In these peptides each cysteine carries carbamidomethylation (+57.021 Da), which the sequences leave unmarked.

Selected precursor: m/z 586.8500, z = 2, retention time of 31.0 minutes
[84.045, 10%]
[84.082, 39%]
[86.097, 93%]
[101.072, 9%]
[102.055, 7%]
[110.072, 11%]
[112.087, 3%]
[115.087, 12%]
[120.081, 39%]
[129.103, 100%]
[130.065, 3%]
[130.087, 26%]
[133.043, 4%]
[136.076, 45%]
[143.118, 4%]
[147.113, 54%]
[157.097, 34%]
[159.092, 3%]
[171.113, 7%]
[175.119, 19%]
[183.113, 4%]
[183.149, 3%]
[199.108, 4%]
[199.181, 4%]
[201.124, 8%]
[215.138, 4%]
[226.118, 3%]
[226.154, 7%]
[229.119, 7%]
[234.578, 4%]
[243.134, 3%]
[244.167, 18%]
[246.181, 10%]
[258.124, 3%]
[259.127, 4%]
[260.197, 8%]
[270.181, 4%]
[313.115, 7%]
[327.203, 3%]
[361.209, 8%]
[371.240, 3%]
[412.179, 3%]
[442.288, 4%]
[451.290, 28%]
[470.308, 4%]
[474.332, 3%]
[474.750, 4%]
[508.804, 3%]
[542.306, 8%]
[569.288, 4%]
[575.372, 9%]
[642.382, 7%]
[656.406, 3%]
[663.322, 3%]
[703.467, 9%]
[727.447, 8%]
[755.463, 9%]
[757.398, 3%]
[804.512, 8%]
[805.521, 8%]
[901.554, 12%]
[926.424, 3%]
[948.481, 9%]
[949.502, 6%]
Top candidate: [+43.0058]-LDPTKTTLLK, confident
Elemental formula: C52H93N13O17
Theoretical neutral mass: 1171.6812 Da
Cleavages seen: 8 of 9
From protein: Protein NDRG1 (NDRG1, Q92597)
Position in protein: 276-285
Neutral mass: 1171.685 Da
Fragment ions:
- 147.113: y(1)
- 260.197: y(2)
- 474.332: y(4)
- 575.372: y(5)
- 703.467: y(6)
- 804.512: y(7)
- 901.554: y(8)
- 451.290: y(8)^2+
- 508.804: y(9)^2+
- 157.097: b(1)
- 130.087: y(1)-NH3
- 442.288: y(8)-H2O^2+
- 129.103: a(1)
- 171.113: int(PT-CO)
- 199.108: int(PT)
- 215.138: int(TL)
- 327.203: int(PTK)
- 642.382: int(PTKTTL)
- 84.082: imm(K-NH3)
- 86.097: imm(L/I)

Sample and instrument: Origin (species): Homo sapiens. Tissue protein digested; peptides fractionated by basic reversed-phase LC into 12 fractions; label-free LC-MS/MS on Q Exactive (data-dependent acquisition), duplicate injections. The sample: material: lung tissue; clinical group: lung squamous cell carcinoma tumor; method: label-free LC-MS/MS, Q Exactive, basic reversed-phase fractionation; fraction: bRPLC fraction 09. Proteolysis: trypsin. Fragmentation by HCD.